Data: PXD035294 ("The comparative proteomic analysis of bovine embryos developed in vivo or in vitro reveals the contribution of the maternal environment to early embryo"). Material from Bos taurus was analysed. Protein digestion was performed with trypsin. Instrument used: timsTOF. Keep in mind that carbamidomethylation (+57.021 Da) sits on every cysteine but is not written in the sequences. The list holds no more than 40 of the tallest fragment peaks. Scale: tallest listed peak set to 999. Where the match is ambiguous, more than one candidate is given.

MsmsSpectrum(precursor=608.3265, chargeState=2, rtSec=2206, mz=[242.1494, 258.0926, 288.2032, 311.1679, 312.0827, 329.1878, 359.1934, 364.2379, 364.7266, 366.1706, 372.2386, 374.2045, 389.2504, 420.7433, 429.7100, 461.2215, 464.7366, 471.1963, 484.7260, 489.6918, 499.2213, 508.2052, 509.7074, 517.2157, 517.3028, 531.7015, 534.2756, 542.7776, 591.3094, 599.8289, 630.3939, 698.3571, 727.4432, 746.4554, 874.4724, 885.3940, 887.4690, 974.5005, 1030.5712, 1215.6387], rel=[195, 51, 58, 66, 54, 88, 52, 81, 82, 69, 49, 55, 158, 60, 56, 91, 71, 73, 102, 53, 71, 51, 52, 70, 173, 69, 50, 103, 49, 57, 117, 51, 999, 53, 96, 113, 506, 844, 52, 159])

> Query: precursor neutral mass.
From (m/z − 1.00728) × 2 we get 1214.638 Da.

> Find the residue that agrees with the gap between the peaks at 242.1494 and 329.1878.
The match is serine (S): gap 87.0384, residue mass 87.0320.

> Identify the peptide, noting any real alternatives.
LQSCPLQTLR, very strong

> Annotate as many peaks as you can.
727.4432 y6, 974.5005 y8, 887.4690 y7, 242.1494 b2, 517.3028 y4, 389.2504 y3, 630.3939 y5, 542.7776 y9-H2O(2+), 329.1878 b3, 471.1963 b4-H2O, 311.1679 b3-H2O, 288.2032 y2, 258.0926 int. CP

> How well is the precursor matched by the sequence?
Compared with the calculated m/z (608.3293), the error amounts to -4.7 ppm.

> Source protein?
NACHT domain-containing protein (A0A3Q1MRD1), residues 681 to 690.